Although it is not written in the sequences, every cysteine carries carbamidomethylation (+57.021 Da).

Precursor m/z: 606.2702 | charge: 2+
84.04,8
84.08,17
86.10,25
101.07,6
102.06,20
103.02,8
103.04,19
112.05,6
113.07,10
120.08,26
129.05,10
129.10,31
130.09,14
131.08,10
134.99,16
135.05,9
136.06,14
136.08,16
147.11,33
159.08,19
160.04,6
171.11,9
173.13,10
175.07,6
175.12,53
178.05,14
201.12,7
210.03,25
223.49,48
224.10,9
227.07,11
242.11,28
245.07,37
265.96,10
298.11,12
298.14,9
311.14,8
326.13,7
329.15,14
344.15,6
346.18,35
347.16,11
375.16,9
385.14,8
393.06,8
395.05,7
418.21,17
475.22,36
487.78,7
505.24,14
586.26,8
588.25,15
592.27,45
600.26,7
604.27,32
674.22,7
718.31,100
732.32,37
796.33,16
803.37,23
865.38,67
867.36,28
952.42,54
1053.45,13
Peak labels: y1 175.12, y3 346.18, y4 475.22, y5 604.27, y6 718.31, y7 865.38, y8 952.42, y9 1053.45, b2 159.08, b4 347.16, y5-H2O 586.26, b3-H2O 242.11, b4-H2O 329.15, a2 131.08, immonium E-H2O 84.04, immonium E 102.06, immonium F 120.08
Likeliest peptide: GTTSFNEEGNR (very strong)
Modified residues: none
Calculated mass: 1210.5214 Da
Share of listed intensity explained: 43%
Observed mass: 1210.526 Da
Order not fixed by the main ion series: G1-T2, G9-N10

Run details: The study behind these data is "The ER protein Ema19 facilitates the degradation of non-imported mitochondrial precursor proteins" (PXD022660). Organisms in this study: Chlamydomonas reinhardtii and Saccharomyces cerevisiae. Conditions of this sample: material: cell lysate; medium: full medium with 2% glucose; extract: GFP-Trap co-immunoprecipitation, on-bead tryptic digest. Proteolysis was carried out with trypsin. For these measurements the instrument was Q Exactive HF. The peak lists were processed by MaxQuant, which moves fragments of known charge to their 1+ m/z.